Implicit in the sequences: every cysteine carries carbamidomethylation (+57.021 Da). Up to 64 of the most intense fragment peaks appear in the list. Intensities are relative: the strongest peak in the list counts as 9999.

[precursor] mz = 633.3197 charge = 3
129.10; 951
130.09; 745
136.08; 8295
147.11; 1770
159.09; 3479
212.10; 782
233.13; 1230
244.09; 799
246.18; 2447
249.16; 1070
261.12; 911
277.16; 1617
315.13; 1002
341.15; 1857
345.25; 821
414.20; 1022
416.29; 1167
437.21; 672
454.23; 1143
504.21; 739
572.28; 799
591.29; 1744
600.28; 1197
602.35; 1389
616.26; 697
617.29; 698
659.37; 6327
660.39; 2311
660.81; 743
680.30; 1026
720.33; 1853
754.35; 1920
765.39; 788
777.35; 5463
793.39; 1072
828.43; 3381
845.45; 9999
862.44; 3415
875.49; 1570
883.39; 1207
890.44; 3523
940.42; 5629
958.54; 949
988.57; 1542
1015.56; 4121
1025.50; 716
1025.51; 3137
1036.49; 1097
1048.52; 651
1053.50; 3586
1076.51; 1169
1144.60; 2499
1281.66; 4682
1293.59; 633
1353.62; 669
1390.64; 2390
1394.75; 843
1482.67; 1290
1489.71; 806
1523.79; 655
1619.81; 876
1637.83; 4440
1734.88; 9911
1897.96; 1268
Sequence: YPNEIHEGIWGGEAVVK (0.99)
Chemical formula: C87H128N22O26; Calculated monoisotopic mass: 1896.9370 Da; Precursor error: +0.1 ppm; Backbone bonds with an ion: 16 of 16; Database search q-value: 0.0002; Protein's organism: Trichoplusia ni; Neutral mass: 1896.937 Da; Residues the ladder does not order: none
Peak assignments: 845.45 -> y8, 1734.88 -> y16, 136.08 -> imm(Y), 659.37 -> y7, 940.42 -> b8, 777.35 -> b14^2, 1281.66 -> y12, 1637.83 -> y15, 1015.56 -> y10, 1053.50 -> b9, 159.09 -> imm(W), 828.43 -> y8-NH3, 1025.51 -> a9, 1144.60 -> y11, 246.18 -> y2, 754.35 -> b6, 341.15 -> int PNE, 720.33 -> int PNEIHE, 147.11 -> y1, 591.29 -> int PNEIH, 602.35 -> y6, 1482.67 -> b13, 1897.96 -> precursor, 233.13 -> a2, 883.39 -> b7, 416.29 -> y4, 454.23 -> int PNEI, 315.13 -> int GGEA, 129.10 -> y1-H2O, 958.54 -> y9, 261.12 -> b2, 1619.81 -> y15-H2O, 1394.75 -> y13, 345.25 -> y3, 244.09 -> int NE, 212.10 -> int PN, 130.09 -> y1-NH3, 504.21 -> b4, 617.29 -> b5, 437.21 -> int IHEG, 1353.62 -> b12, 1523.79 -> y14

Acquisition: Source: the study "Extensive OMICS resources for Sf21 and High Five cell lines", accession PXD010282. The study's record names Spodoptera frugiperda and Trichoplusia ni. Sample details: strain: High Five; material: cells; extract: tryptic peptides, high pH reversed-phase prefractionated; method: MaxQuant Andromeda peak list, HCD FTMS. The proteins had been digested by trypsin. Fragment m/z values are singly charged equivalents where a charge could be assigned, and as recorded otherwise.